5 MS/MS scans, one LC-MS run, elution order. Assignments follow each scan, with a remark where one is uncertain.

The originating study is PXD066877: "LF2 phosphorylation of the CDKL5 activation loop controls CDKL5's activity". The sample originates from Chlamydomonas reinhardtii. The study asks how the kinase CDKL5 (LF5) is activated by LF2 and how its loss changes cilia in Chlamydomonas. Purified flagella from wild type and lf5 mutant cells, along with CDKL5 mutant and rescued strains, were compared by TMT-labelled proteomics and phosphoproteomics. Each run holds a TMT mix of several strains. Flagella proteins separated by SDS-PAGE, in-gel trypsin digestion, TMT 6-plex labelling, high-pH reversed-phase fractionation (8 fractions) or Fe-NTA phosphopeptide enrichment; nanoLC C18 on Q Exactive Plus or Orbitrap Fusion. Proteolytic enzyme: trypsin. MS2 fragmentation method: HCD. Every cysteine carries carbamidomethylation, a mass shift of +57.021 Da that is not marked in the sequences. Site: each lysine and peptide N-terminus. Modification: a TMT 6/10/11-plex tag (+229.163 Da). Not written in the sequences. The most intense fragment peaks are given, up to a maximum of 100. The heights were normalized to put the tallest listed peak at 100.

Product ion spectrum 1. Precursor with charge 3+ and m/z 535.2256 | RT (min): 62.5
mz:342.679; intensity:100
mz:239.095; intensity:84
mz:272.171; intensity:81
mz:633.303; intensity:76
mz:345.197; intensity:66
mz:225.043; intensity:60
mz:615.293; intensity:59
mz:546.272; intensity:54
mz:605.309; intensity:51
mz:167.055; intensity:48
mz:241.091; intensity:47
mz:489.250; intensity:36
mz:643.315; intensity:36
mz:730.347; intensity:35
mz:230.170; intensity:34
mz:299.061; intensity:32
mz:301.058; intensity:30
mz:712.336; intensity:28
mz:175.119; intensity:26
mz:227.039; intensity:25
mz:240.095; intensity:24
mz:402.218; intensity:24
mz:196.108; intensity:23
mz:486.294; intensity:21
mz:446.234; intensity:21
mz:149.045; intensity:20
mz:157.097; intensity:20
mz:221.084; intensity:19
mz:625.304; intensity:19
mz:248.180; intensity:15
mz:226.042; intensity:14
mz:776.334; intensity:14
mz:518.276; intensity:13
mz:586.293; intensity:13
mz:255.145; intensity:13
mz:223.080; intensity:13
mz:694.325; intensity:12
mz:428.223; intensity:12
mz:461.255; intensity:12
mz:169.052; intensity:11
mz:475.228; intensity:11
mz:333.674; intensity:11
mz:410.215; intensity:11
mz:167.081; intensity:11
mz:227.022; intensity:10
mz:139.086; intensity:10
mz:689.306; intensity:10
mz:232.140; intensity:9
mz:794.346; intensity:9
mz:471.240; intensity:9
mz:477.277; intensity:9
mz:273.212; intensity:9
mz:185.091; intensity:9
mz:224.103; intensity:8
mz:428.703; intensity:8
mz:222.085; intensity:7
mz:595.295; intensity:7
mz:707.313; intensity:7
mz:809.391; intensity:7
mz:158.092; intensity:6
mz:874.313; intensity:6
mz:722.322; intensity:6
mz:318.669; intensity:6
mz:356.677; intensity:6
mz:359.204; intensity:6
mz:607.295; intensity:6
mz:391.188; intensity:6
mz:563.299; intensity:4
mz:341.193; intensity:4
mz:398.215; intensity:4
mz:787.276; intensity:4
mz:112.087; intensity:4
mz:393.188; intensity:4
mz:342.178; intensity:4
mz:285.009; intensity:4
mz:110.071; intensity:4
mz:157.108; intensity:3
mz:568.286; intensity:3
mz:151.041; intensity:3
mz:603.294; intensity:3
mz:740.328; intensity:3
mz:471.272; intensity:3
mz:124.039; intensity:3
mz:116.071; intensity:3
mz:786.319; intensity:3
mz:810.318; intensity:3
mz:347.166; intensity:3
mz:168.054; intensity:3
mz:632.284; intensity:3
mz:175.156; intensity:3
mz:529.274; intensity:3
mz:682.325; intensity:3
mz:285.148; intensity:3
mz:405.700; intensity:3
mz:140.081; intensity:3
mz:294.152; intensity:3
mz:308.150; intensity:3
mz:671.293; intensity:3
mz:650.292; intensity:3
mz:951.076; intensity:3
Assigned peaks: 175.119 [y1 +R]; 272.171 [y2 +P]; 359.204 [y3 +S]; 446.234 [y4 +S]; 650.292 [y6 +GM[+15.9949]]; 707.313 [y7 +G]; 874.313 [y8 +S[+79.9663]]; 345.197 [b1 +D]; 402.218 [b2 +G]; 489.250 [b3 +S]; 546.272 [b4 +G]; 633.303 [b5 +S]; 157.108 [y1-H2O]; 158.092 [y1-NH3]; 255.145 [y2-NH3]; 341.193 [y3-H2O]; 342.178 [y3-NH3]; 428.223 [y4-H2O]; 529.274 [y5-CH4SO]; 586.293 [y6-CH4SO]; 632.284 [y6-H2O]; 643.315 [y7-CH4SO]; 689.306 [y7-H2O]; 776.334 [y8-H3PO4]; 810.318 [y8-CH4SO]; 471.240 [b3-H2O]; 615.293 [b5-H2O]; 461.255 [a3]; 518.276 [a4]; 605.309 [a5]; 112.087 [imm R-NH3]; 230.170 [intact tag]
Peptide: DGSGSPS[+79.9663]GGM[+15.9949]SSPR (confidence 65%); alternatively DGSGS[+79.9663]PSGGM[+15.9949]SSPR (confidence 30%)

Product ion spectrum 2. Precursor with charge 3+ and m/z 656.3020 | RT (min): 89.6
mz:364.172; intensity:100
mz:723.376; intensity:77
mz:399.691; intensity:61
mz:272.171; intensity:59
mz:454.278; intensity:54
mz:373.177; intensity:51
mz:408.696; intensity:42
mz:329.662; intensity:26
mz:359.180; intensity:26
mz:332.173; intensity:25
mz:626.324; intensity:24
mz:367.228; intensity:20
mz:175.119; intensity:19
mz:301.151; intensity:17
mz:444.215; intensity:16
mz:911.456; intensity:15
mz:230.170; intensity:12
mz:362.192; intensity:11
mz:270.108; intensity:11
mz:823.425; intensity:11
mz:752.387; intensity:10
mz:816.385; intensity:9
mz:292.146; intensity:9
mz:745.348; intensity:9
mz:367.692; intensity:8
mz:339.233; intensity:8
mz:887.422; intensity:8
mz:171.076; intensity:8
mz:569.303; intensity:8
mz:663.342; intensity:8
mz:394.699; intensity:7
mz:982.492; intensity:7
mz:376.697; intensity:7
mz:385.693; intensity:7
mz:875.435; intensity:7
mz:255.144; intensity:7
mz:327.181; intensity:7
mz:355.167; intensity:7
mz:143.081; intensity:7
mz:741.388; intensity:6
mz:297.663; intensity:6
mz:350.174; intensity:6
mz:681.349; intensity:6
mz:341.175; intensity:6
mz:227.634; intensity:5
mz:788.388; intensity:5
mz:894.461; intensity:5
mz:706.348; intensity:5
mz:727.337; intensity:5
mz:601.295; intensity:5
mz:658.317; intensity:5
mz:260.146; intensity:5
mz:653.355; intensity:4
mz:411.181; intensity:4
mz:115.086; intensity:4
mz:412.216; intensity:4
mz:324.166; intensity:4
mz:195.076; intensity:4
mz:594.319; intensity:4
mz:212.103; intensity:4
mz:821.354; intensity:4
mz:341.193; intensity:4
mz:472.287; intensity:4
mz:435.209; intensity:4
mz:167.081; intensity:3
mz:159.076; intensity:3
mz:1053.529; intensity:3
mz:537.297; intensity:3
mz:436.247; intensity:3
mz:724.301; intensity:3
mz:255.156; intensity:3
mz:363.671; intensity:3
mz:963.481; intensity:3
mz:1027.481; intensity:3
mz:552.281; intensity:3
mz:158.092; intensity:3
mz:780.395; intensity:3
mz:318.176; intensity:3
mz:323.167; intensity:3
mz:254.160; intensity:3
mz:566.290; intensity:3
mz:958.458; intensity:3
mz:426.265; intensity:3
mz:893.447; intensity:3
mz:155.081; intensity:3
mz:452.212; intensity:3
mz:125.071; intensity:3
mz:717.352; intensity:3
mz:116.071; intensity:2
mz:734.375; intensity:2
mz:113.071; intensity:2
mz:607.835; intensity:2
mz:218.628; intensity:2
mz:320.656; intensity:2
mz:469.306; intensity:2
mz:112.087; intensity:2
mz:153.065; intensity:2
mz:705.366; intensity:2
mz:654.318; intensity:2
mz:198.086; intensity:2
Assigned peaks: 175.119 [y1 +R]; 272.171 [y2 +P]; 724.301 [y6]; 821.354 [y7 +P]; 411.181 [y7²⁺]; 367.228 [b1 +H]; 227.634 [b2²⁺ +S]; 601.295 [b3 +M[+15.9949]]; 301.151 [b3²⁺]; 658.317 [b4 +G]; 329.662 [b4²⁺]; 745.348 [b5 +S]; 373.177 [b5²⁺]; 816.385 [b6 +A]; 408.696 [b6²⁺]; 887.422 [b7 +A]; 444.215 [b7²⁺]; 958.458 [b8 +A]; 158.092 [y1-NH3]; 254.160 [y2-H2O]; 255.144 [y2-NH3]; 341.193 [y3-H3PO4]; 454.278 [y4-H3PO4]; 569.303 [y5-H3PO4]; 626.324 [y6-H3PO4]; 723.376 [y7-H3PO4]; 362.192 [y7-H3PO4²⁺]; 911.456 [y9-H3PO4]; 982.492 [y10-H3PO4]; 1053.529 [y11-H3PO4]; 436.247 [b2-H2O]; 218.628 [b2-H2O²⁺]; 537.297 [b3-CH4SO]; 292.146 [b3-H2O²⁺]; 594.319 [b4-CH4SO]; 320.656 [b4-H2O²⁺]; 681.349 [b5-CH4SO]; 727.337 [b5-H2O]; 364.172 [b5-H2O²⁺]; 752.387 [b6-CH4SO]; 399.691 [b6-H2O²⁺]; 823.425 [b7-CH4SO]; 435.209 [b7-H2O²⁺]; 894.461 [b8-CH4SO]; 1027.481 [b9-H2O]; 339.233 [a1]; 426.265 [a2]; 717.352 [a5]; 788.388 [a6]; 115.086 [int(AA-CO)]; 143.081 [int(AA)]; 155.081 [int(PG)]; 159.076 [int(SA)]; 270.108 [int(PGD)]; 112.087 [imm R-NH3]; 230.170 [intact tag]
Peptide: HSM[+15.9949]GSAAASTPGDIS[+79.9663]PR (confidence 99%)
Precursor mass error: +1.2 ppm | Species: Chlamydomonas reinhardtii | Residues the ladder does not order: S9-T10, G12-S15

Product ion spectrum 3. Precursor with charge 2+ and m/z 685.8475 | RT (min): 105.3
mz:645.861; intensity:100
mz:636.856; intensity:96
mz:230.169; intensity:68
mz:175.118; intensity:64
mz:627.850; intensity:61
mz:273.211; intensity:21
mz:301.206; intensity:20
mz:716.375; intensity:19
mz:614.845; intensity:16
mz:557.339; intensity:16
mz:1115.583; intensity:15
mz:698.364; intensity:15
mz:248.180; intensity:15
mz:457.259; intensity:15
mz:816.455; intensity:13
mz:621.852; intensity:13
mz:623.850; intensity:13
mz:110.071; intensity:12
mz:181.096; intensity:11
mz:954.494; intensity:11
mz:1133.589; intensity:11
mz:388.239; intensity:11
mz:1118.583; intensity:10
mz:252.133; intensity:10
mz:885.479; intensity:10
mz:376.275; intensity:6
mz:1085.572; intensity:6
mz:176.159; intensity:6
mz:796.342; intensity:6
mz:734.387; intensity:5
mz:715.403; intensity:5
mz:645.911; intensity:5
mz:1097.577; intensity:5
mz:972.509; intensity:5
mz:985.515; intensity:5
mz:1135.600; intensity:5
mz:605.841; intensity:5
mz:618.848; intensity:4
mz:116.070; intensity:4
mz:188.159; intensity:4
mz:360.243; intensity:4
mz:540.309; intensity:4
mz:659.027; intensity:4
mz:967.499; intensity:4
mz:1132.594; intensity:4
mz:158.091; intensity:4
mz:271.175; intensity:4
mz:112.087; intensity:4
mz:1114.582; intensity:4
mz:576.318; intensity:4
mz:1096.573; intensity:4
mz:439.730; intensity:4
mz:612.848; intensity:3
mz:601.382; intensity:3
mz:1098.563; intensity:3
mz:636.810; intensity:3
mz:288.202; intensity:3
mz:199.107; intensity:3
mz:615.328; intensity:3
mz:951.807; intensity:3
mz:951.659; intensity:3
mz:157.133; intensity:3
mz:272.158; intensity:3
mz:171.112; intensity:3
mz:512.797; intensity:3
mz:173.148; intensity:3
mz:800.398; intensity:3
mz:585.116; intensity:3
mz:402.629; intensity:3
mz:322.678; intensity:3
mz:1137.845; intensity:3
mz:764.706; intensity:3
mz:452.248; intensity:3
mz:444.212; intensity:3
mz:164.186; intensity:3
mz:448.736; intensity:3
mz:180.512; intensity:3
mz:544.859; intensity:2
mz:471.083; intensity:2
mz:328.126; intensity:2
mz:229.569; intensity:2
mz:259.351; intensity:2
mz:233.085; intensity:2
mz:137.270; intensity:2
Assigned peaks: 175.118 [y1 +R]; 288.202 [y2 +I]; 557.339 [y5 +PTA]; 715.403 [y7 +GT]; 816.455 [y8 +T]; 301.206 [b1 +A]; 388.239 [b2 +S]; 158.091 [y1-NH3]; 271.175 [y2-NH3]; 540.309 [y5-NH3]; 885.479 [y9-H3PO4]; 972.509 [y10-H3PO4]; 457.259 [b3-H3PO4]; 615.328 [b5-H3PO4]; 716.375 [b6-H3PO4]; 796.342 [b6-H2O]; 985.515 [b9-H3PO4]; 273.211 [a1]; 360.243 [a2]; 636.856 [prec-H3PO4²⁺]; 112.087 [imm R-NH3]; 230.169 [intact tag]
Peptide: ASS[+79.9663]TGTPTAIR (confidence 98%)
Precursor mass error: -0.1 ppm | Species: Chlamydomonas reinhardtii | Residues the ladder does not order: G5-T6, P7-A9

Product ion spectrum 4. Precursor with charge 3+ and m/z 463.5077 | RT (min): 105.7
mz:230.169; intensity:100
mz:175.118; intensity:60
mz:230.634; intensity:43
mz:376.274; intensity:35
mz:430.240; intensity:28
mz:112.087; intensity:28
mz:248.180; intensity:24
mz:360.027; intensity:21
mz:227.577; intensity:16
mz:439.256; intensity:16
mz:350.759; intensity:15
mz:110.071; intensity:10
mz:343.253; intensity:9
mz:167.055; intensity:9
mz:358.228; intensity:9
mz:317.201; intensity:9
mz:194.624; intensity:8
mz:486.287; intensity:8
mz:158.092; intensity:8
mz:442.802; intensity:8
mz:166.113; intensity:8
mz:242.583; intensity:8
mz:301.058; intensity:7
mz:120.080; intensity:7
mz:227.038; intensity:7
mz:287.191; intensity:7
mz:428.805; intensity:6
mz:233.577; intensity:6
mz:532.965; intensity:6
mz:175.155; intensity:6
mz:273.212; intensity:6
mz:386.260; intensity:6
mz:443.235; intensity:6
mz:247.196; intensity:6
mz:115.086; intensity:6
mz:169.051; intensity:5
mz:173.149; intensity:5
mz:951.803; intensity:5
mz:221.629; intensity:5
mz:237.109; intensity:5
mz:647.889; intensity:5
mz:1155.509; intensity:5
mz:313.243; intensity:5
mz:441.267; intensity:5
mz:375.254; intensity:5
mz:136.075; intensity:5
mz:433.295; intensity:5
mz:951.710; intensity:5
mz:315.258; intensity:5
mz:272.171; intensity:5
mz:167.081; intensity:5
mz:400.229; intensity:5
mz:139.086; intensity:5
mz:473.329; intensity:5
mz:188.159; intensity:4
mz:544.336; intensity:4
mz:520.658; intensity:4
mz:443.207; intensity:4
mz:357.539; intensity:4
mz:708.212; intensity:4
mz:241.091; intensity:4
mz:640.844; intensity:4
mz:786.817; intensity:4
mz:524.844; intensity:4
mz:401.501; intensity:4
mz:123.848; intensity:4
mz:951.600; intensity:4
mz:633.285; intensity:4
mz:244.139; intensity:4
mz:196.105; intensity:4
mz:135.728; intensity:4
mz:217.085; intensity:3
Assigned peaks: nothing assigned
Peptide: no confident match

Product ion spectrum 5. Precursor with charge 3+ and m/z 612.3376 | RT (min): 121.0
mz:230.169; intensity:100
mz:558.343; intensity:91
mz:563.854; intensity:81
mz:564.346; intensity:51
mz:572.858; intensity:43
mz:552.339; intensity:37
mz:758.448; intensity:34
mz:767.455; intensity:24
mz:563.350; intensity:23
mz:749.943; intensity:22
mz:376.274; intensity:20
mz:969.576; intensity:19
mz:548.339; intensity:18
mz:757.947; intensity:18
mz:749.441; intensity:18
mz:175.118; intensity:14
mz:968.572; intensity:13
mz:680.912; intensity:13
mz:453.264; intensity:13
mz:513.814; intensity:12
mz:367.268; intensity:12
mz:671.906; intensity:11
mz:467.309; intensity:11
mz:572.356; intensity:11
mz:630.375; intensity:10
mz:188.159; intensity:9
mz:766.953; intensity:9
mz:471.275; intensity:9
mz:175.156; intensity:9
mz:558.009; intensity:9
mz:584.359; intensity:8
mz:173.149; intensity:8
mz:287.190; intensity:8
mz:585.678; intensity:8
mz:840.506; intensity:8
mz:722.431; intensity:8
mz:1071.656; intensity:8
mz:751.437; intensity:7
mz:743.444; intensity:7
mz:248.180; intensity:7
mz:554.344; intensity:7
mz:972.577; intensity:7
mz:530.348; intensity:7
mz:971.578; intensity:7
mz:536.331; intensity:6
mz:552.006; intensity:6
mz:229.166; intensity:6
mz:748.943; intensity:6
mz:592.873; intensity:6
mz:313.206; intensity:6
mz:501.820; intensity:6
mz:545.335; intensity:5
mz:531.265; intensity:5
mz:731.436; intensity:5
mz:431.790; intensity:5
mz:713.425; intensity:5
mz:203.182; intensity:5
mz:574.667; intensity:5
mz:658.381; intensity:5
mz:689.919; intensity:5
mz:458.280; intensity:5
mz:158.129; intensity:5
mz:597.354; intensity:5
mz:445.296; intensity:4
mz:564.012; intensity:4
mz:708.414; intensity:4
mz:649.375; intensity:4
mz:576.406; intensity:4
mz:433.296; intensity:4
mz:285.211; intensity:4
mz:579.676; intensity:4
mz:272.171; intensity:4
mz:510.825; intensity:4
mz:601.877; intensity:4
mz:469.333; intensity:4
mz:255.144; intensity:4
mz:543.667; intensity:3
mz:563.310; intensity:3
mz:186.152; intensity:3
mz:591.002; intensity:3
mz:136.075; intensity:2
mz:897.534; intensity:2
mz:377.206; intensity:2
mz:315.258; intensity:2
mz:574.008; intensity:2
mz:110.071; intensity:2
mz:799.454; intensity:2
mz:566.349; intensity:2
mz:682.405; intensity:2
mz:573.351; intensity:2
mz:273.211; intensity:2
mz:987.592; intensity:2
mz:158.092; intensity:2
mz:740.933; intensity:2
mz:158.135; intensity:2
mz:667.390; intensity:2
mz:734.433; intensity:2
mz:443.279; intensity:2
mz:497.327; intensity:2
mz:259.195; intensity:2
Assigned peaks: 376.274 [y1 +K]; 367.268 [y2²⁺ +K]; 431.790 [y3²⁺ +E]; 467.309 [y4²⁺ +A]; 510.825 [y5²⁺ +S]; 377.206 [b1 +M[+15.9949]]; 501.820 [y5-H2O²⁺]; 545.335 [y6-H3PO4²⁺]; 601.877 [y7-H3PO4²⁺]; 680.912 [y9-H3PO4²⁺]; 471.275 [b3-CH4SO]; 584.359 [b4-CH4SO]; 579.676 [prec-H3PO4³⁺]; 591.002 [prec-CH4SO³⁺]; 230.169 [intact tag]
Peptide: M[+15.9949]GTLS[+79.9663]SAEKK (confidence 45%); alternatively M[+15.9949]GTLSS[+79.9663]AEKK (confidence 40%)
Species: Chlamydomonas reinhardtii